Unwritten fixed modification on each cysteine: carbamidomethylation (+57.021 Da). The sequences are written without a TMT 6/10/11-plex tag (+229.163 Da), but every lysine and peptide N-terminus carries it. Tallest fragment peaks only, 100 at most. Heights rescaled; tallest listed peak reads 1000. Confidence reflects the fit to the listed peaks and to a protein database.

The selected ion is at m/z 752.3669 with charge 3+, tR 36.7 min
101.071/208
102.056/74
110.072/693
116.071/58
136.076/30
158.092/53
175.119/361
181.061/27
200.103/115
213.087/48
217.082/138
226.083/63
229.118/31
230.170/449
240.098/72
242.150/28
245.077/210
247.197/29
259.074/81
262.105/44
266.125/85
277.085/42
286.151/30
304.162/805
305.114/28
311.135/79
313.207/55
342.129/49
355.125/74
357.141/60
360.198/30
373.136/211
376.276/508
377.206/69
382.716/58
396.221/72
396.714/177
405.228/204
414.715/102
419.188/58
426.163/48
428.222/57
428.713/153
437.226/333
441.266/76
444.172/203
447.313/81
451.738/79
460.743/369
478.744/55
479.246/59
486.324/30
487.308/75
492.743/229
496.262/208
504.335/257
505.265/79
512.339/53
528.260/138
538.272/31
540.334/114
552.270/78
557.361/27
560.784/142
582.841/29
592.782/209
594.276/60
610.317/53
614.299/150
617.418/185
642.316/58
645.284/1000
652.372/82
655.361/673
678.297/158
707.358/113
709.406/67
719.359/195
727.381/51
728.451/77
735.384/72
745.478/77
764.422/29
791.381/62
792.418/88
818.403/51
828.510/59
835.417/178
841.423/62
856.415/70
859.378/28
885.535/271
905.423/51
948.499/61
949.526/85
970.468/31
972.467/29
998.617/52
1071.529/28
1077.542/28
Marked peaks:
mz,ion
175.119,y1
304.162,y2
419.188,y3
645.284,y5
859.378,y7
972.467,y8
1071.529,y9
377.206,b1
505.265,b3
719.359,b5
856.415,b6
428.713,b6++
492.743,b7++
528.260,b8++
592.782,b9++
642.316,b10++
158.092,y1-NH3
286.151,y2-H2O
441.266,b3-CH4SO
540.334,b4-CH4SO
655.361,b5-CH4SO
792.418,b6-CH4SO
342.129,int. DPE
101.071,imm(Q)
102.056,imm(E)
110.072,imm(H)
230.170,cleaved tag
Assignment: M[Oxidation]AGVDHQAEVIVDPEDER
Conf.: very high
Also possible: none found
Mods: oxidation on M1
Chemical formula: C91[13C]4H152N25[15N]O35S
Theoretical neutral mass: 2254.0739 Da
Mass error: +2.2 ppm
Bonds covered: 13 of 17
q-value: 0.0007
Observed mass: 2254.079 Da

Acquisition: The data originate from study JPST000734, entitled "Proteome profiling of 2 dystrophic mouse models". Organism: Mus musculus. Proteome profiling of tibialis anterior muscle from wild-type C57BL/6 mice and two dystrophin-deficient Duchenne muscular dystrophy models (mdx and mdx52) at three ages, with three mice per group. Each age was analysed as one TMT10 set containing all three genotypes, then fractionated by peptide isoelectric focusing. Sample details: strain: C57BL/6 background; material: tibialis anterior muscle; health: mixed: healthy and Duchenne muscular dystrophy models; time: 16 weeks of age; multiplexed genotypes: wild type, mdx, mdx52 (3 mice each); fraction: IEF fraction 17. The protein sample was treated with trypsin for digestion. Precursors were fragmented using HCD; instrument: Q Exactive.